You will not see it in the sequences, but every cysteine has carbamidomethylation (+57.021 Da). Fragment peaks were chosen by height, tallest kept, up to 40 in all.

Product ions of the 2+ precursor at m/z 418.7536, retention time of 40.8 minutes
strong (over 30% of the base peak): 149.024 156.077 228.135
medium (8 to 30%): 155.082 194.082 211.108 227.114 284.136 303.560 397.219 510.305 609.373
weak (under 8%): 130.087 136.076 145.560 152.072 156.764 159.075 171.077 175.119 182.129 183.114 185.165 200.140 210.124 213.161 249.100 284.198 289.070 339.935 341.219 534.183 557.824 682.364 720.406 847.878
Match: VQVLLGAH, secure
Modifications: none
Molecular formula: C38H65N11O10
Intensity explained: 61%
Cleavages seen: 6 of 7
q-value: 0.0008
Protein: Complement factor D (A0A3Q2LBP6)
Residues whose order the peaks leave open: V1-Q2
Ion assignments: 156.077 y1+ +H, 227.114 y2+ +A, 284.136 y3+ +G, 397.219 y4+ +L, 510.305 y5+ +L, 609.373 y6+ +V, 228.135 b2+ +VQ, 720.406 y7-NH3+, 210.124 b2-H2O+, 211.108 b2-NH3+, 200.140 a2+, 185.165 int(VL-CO), 213.161 int(VL), 284.198 int(LLG), 341.219 int(QVL)

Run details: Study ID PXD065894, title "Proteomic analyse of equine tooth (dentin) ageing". Taxon: Equus caballus. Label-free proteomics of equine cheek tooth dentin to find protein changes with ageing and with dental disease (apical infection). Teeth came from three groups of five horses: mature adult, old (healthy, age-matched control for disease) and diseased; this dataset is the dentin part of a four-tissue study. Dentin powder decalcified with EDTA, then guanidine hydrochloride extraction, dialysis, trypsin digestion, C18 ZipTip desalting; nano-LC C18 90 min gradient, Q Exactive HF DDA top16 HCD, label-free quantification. The sample: material: dentin. Digestion was done with trypsin. Data acquired on Q Exactive HF.